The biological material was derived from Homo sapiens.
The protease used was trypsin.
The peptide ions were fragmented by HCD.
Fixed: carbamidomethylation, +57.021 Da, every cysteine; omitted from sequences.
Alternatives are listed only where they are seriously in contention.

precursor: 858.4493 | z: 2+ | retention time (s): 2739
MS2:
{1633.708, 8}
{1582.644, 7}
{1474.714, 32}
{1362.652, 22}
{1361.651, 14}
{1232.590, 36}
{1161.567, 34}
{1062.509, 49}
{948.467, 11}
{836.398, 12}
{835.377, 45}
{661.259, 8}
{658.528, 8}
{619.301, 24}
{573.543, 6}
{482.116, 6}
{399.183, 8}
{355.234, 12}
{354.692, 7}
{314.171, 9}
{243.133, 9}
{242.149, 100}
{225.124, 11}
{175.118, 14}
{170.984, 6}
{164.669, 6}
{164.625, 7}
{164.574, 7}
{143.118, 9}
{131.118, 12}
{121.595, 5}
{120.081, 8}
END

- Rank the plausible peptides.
  LQLEAVNITDLSEN(+0.98)R - 99%

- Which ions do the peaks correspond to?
  175.118: y1, 619.301: y5, 835.377: y7, 948.467: y8, 1062.509: y9, 1161.567: y10, 1232.590: y11, 1361.651: y12, 1474.714: y13, 242.149: b2, 355.234: b3, 225.124: b2-NH3, 243.133: int. LE, 314.171: int. LEA, 1362.652: y12 isotope

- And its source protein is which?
  Interleukin-1 receptor antagonist protein (IL1RN, P18510), residues 103 to 117.

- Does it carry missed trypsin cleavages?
  The peptide contains none.

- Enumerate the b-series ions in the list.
  b2 and b3.

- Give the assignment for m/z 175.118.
  Ion y1 is the peak at m/z 175.118: the last residue (R), charge 1+.